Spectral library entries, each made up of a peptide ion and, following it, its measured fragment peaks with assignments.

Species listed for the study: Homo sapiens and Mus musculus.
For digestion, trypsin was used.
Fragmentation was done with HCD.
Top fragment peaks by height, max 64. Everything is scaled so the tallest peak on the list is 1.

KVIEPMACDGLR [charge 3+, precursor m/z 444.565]
<peaks>
#1 110.071/0.38
#2 115.086/0.19
#3 120.081/0.64
#4 127.087/0.09
#5 129.102/0.88
#6 130.086/0.15
#7 136.075/0.59
#8 143.118/0.12
#9 147.113/0.21
#10 158.092/0.13 <y1-NH3>
#11 159.091/0.28
#12 171.113/0.14
#13 173.092/0.09
#14 173.128/0.10
#15 175.054/0.08
#16 175.119/0.53 <y1>
#17 181.134/0.10
#18 183.149/0.12
#19 185.165/0.22
#20 207.113/0.08
#21 213.160/0.12
#22 215.139/0.21
#23 243.135/0.21
#24 244.165/0.23
#25 249.132/0.13
#26 267.148/0.09
#27 277.644/0.10
#28 284.124/0.27
#29 341.255/0.09 <b3>
#30 345.224/0.66 <y3>
#31 359.174/0.08
#32 360.200/0.17
#33 394.694/0.18
#34 415.161/0.14
#35 436.238/0.09
#36 450.205/0.17
#37 452.287/0.09 <b4-H2O>
#38 459.216/0.16
#39 460.252/0.26 <y4>
#40 470.298/0.55 <b4>
#41 497.258/0.11
#42 501.757/0.39
#43 514.234/0.10 <b10-NH3^2>
#44 515.757/0.11
#45 545.300/0.11
#46 546.316/0.13
#47 547.305/0.12
#48 554.279/0.33
#49 563.259/0.76 <y5>
#50 567.350/0.54 <b5>
#51 572.306/0.08
#52 573.306/0.09
#53 591.314/0.08
#54 592.317/0.10
#55 594.799/0.10
#56 634.297/1.00 <y6>
#57 644.300/0.15
#58 698.389/0.32 <b6>
#59 717.350/0.24
#60 765.327/0.13
#61 773.362/0.12
#62 774.387/0.09
#63 788.381/0.30
#64 917.421/0.23
</peaks>
Reliability: very high, 99%

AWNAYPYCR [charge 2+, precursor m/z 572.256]
<peaks>
#1 110.071/0.04
#2 120.081/0.15
#3 129.102/0.23
#4 130.065/0.07
#5 130.086/0.05
#6 132.081/0.23
#7 136.075/0.67 <immonium Y>
#8 143.118/0.28
#9 147.113/0.08
#10 158.092/0.05 <y1-NH3>
#11 159.091/0.16 <immonium W>
#12 170.060/0.03
#13 171.113/0.20
#14 173.129/0.03
#15 175.119/0.13 <y1>
#16 183.113/0.04
#17 186.088/0.06 <int NA>
#18 187.086/0.41
#19 200.140/0.04
#20 207.113/0.05
#21 213.103/0.03
#22 230.129/0.38 <a2>
#23 232.140/0.21
#24 258.123/0.38 <b2>
#25 262.138/0.07
#26 283.144/0.09
#27 284.103/0.05
#28 301.127/0.06 <int WN>
#29 349.151/0.05 <int NAY>
#30 372.166/0.17 <b3>
#31 375.224/0.04
#32 391.201/0.03
#33 443.200/0.06 <b4>
#34 446.259/0.04
#35 521.217/0.13 <y4-NH3>
#36 533.294/0.09
#37 538.243/0.63 <y4>
#38 555.295/0.15
#39 561.244/0.04
#40 611.836/0.18
#41 644.329/0.07
#42 661.359/0.15
#43 661.872/0.06
#44 684.283/0.04 <y5-NH3>
#45 701.306/0.33 <y5>
#46 705.305/0.03
#47 731.400/0.04
#48 731.905/0.04
#49 740.404/0.14
#50 772.344/0.39 <y6>
#51 774.372/0.03
#52 795.405/0.04
#53 808.421/0.11
#54 809.423/0.27
#55 813.451/0.03
#56 856.468/0.03
#57 869.360/0.13 <y7-NH3>
#58 886.386/1.00 <y7>
#59 898.466/0.04
#60 916.489/0.04
#61 971.488/0.06
#62 972.486/0.34
#63 991.530/0.04
#64 1043.518/0.18
</peaks>
Reliability: very high, 99%

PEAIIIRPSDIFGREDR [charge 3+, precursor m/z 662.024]
<peaks>
#1 110.071/0.10
#2 112.086/0.05 <immonium R-NH3>
#3 120.080/0.22 <immonium F>
#4 129.102/0.14
#5 130.086/0.06
#6 136.076/0.05
#7 147.113/0.12
#8 175.119/0.60 <y1>
#9 199.108/0.44 <a2>
#10 218.149/0.11
#11 227.102/0.60 <b2>
#12 233.164/0.09
#13 290.145/0.17 <y2>
#14 298.140/0.27 <b3>
#15 340.186/0.11
#16 383.229/0.06 <a4>
#17 411.223/0.10 <b4>
#18 446.735/1.00 <y7^2>
#19 586.660/0.40 <y15^3>
#20 596.290/0.05 <y10^2>
#21 630.006/0.07
#22 630.315/0.10
#23 656.022/0.29 <precursor-H2O^3>
#24 656.353/0.53 <precursor-NH3^3>
#25 718.353/0.06
#26 721.878/0.06 <y12-H2O^2>
#27 722.374/0.12 <y12-NH3^2>
#28 730.876/0.05 <y12^2>
#29 757.411/0.07
#30 778.424/0.10 <y13-H2O^2>
#31 778.915/0.24 <y13-NH3^2>
#32 787.426/0.10 <y13^2>
#33 792.433/0.05
#34 792.934/0.05
#35 833.971/0.08
#36 834.459/0.08
#37 835.456/0.21 <y14-NH3^2>
#38 843.968/0.07 <y14^2>
#39 844.461/0.08
#40 847.966/0.15 <b15^2>
#41 849.962/0.06
#42 856.961/0.06
#43 858.474/0.05
#44 861.956/0.05
#45 869.482/0.05
#46 870.486/0.16 <y15-H2O^2>
#47 870.974/0.47 <y15-NH3^2>
#48 871.964/0.09
#49 879.486/0.21 <y15^2>
#50 883.393/0.06
#51 905.477/0.55 <b16^2>
#52 914.484/0.15
#53 920.445/0.05
#54 931.506/0.06
#55 934.982/0.11
#56 935.497/0.36 <y16-NH3^2>
#57 944.007/0.17 <y16^2>
#58 984.450/0.13
#59 1033.534/0.07
#60 1092.603/0.59 <b10>
#61 1097.523/0.14
#62 1106.487/0.06
#63 1162.566/0.05
#64 1226.578/0.06
</peaks>
Reliability: very high, 99%